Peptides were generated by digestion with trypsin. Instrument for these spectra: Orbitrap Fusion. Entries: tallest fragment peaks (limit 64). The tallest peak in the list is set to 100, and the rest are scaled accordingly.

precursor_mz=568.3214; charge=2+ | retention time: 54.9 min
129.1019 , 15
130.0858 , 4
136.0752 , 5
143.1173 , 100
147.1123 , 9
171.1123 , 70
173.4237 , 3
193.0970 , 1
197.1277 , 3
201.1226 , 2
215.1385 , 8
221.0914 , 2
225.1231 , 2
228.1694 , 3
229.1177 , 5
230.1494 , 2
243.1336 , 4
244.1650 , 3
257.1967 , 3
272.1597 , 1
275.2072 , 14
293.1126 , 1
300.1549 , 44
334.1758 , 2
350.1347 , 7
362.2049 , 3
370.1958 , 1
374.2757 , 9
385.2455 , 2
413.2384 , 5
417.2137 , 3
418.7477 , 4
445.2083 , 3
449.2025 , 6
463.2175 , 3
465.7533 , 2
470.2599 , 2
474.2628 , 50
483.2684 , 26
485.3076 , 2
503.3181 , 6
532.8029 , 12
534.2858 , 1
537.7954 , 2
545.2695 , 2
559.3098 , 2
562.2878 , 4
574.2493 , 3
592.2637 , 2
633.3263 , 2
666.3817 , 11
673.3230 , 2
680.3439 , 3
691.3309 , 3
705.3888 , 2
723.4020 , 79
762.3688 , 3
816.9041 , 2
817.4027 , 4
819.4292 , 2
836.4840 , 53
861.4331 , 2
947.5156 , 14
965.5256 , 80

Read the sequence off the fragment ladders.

The neutral mass is 1134.628 Da for the 2+ precursor at m/z 568.3214.

From the C-terminus, the y series, with water plus one proton (19.018) as its origin:
y1 147.1123: +128.0945 = K
y2 275.2072: +128.0949 = K
y3 374.2757: +99.0685 = V
y4 503.3181: +129.0424 = E
y5 666.3817: +163.0636 = Y
y6 723.4020: +57.0203 = G
y7 836.4840: +113.0820 = L/I
y8 965.5256: +129.0416 = E
From the last y ion to the whole peptide (MH+): 170.11 = a gap (could be A + V, or G + L/I, in either order)

With a proton (1.007) as the starting point, the b ladder from the N-terminus reads:
b2 171.1123: +170.1050 = a gap (could be A + V, or G + L/I, in either order)
b3 300.1549: +129.0426 = E
b4 413.2384: +113.0835 = L/I
b5 470.2599: +57.0215 = G
b6 633.3263: +163.0664 = Y
b7 762.3688: +129.0425 = E
b8 861.4331: +99.0643 = V
(MH+ - H2O) less the final b ion: 256.19 = perhaps K + K

Together the steps give <gap 170.1050>ELGYEVKK, with each open stretch written as its mass. L stands for leucine or isoleucine, which have the same mass.

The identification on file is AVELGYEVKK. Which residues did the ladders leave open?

170.1050 = AV (calculated 170.106)
Whole peptide: calculated 1134.628 Da, measured 1134.628.

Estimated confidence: 0.99
Labelled peaks: y1 +K (147.1123), y2 +K (275.2072), y3 +V (374.2757), y4 +E (503.3181), y5 +Y (666.3817), y6 +G (723.4020), y6 2+ (362.2049), y7 +L (836.4840), y7 2+ (418.7477), y8 +E (965.5256), y8 2+ (483.2684), y9 2+ +V (532.8029), b2 +AV (171.1123), b3 +E (300.1549), b4 +L (413.2384), b5 +G (470.2599), b6 +Y (633.3263), b7 +E (762.3688), b8 +V (861.4331), y1-H2O (129.1019), y1-NH3 (130.0858), y2-H2O (257.1967), y4-H2O (485.3076), y6-H2O (705.3888), y8-H2O (947.5156), y8-H2O 2+ (474.2628), a2 (143.1173), a3 (272.1597), a4 (385.2455), p-H2O 2+ (559.3098), internal GY-CO (193.0970), internal VE-CO (201.1226), internal EL-CO (215.1385), internal GY (221.0914), internal EL-H2O (225.1231), internal VK (228.1694), internal VE (229.1177), internal EL (243.1336), internal YE (293.1126), internal LGY (334.1758), internal GYE (350.1347), internal GYEV (449.2025), internal ELGY (463.2175), imm. Y (136.0752)